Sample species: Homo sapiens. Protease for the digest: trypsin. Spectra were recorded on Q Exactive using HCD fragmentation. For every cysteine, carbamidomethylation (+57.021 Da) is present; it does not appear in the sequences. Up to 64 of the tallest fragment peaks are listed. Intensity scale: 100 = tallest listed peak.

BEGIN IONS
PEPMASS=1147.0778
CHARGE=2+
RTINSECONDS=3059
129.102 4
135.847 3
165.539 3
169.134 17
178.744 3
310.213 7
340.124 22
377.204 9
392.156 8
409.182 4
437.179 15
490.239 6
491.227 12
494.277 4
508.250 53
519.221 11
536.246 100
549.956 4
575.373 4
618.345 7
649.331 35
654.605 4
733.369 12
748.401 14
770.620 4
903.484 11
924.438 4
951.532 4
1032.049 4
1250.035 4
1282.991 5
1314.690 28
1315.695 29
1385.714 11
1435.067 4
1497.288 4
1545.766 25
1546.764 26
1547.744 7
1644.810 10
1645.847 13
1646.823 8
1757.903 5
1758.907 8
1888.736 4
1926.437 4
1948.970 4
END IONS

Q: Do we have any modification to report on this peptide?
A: Yes. To be listed: cyclisation to pyroglutamate on the N-terminus.

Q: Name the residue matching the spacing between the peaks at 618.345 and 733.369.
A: The peaks are 115.024 apart, matching aspartate (D) with residue mass 115.027.

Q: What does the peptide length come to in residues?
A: 22 residues in total.

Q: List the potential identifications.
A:
#1 [Gln->pyro-Glu]-QGNGPVLVCAPSNIAVDQLTEK | 0.99

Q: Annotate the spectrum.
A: 536.246 [b6] | 508.250 [a6] | 649.331 [b7] | 1315.695 [y12 M+1] | 1314.690 [y12] | 1546.764 [y14 M+1] | 1545.766 [y14] | 340.124 [b4] | 437.179 [b5] | 748.401 [b8] | 733.369 [y6] | 1385.714 [y13] | 519.221 [b6-NH3] | 903.484 [y8] | 1644.810 [y15] | 377.204 [y3] | 1758.907 [y16 M+1] | 310.213 [internal PVL] | 618.345 [y5] | 1757.903 [y16] | 409.182 [a5] | 129.102 [y1-H2O]

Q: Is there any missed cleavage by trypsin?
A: No, none.

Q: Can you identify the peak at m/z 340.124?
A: m/z 340.124: b4, the first 4 residues (QGNG), charge 1+.

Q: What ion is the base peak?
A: That's b6 at m/z 536.246, in other words the first 6 residues (QGNGPV), charge 1+.